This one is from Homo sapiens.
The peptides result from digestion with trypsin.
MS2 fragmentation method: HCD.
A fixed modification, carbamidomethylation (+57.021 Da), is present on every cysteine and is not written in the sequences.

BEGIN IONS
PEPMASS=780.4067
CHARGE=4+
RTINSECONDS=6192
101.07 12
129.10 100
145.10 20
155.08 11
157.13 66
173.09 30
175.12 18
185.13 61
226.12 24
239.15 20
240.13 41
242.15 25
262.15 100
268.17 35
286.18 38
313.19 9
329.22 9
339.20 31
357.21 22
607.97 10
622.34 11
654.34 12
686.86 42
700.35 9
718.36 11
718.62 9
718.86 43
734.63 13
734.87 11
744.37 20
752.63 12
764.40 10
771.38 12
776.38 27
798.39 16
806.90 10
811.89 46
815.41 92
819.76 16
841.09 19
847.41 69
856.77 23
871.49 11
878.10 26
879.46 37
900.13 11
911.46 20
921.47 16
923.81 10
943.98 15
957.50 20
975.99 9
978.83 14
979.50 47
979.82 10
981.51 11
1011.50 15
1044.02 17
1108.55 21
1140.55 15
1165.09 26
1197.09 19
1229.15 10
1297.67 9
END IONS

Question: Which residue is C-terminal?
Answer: R = arginine.

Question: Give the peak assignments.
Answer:
ion	m/z
y1	175.12
y2	262.15
y11^2	654.34
y12^2	718.86
y13^2	776.38
y14^2	811.89
y15^2	847.41
y16^2	911.46
y16^3	607.97
y17^2	975.99
y18^2	1011.50
y20^2	1140.55
y21^2	1197.09
y21^3	798.39
y22^3	841.09
y24^3	921.47
y26^3	978.83
b2	185.13
b3	286.18
b4	357.21
y8-CH4SO	871.49
y11-CH4SO^2	622.34
y12-CH4SO^2	686.86
y13-CH4SO^2	744.37
y15-CH4SO^2	815.41
y16-CH4SO^2	879.46
y17-CH4SO^2	943.98
y18-CH4SO^2	979.50
y21-CH4SO^2	1165.09
b3-H2O	268.17
b4-H2O	339.20
a2	157.13
a4	329.22
precursor-CH4SO^4	764.40
internal AT-CO	145.10
internal AT-H2O	155.08
internal AT	173.09
internal LQ	242.15
internal ALQ	313.19
Q immonium	101.07

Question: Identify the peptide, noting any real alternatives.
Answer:
#1 LATALQKLEEAEKAADESERGM[+15.9949]KVIESR - very strong